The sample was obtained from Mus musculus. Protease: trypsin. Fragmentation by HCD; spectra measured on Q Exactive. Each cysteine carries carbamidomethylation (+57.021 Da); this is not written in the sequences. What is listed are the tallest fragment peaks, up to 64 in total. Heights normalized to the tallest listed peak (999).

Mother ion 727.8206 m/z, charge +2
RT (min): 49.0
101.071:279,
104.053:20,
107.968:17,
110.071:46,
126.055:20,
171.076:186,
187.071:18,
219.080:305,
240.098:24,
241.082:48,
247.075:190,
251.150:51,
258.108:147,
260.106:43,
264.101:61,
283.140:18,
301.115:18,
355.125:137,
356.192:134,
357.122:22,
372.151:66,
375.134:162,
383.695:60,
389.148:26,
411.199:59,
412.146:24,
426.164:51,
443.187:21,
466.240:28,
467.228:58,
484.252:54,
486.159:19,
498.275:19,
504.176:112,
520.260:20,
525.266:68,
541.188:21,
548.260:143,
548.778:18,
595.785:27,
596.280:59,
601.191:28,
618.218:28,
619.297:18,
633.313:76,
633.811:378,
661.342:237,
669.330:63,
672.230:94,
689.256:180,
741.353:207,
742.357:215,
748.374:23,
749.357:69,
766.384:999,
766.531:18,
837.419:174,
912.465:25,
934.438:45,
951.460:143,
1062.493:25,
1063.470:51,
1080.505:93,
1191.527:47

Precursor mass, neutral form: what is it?
The value is 1453.627 Da, the product of (m/z − 1.00728) and 2.

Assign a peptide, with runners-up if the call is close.
1. DMQENAPGQQHLS (99%)

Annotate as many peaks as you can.
356.192  y3
484.252  y4
669.330  y6
766.384  y7
383.695  y7^2
837.419  y8
951.460  y9
1080.505  y10
247.075  b2
375.134  b3
504.176  b4
618.218  b5
689.256  b6
466.240  y4-18
467.228  y4-17
748.374  y7-18
749.357  y7-17
934.438  y9-17
1062.493  y10-18
1063.470  y10-17
1191.527  y11-17
595.785  y11-18^2
357.122  b3-18
486.159  b4-18
601.191  b5-17
672.230  b6-17
219.080  a2
240.098  int(QE-18)
251.150  int(HL)
258.108  int(QE)
260.106  int(MQ)
283.140  int(NAP)
372.151  int(QEN)
389.148  int(MQE)
411.199  int(PGQQ)
443.187  int(QENA)
548.260  int(PGQQH)
661.342  int(PGQQHL)
101.071  Imm-Q
104.053  Imm-M
110.071  Imm-H

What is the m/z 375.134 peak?
m/z 375.134 is labelled b3, which refers to the first 3 residues (DMQ), charge 1+.

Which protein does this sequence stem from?
Sulfhydryl oxidase 1 (Qsox1, Q8BND5), residues 636 to 648.

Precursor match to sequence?
Using the theoretical m/z of 727.8201, one obtains an error of +0.7 ppm.

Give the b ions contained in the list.
b2, b3, b4, b5 and b6.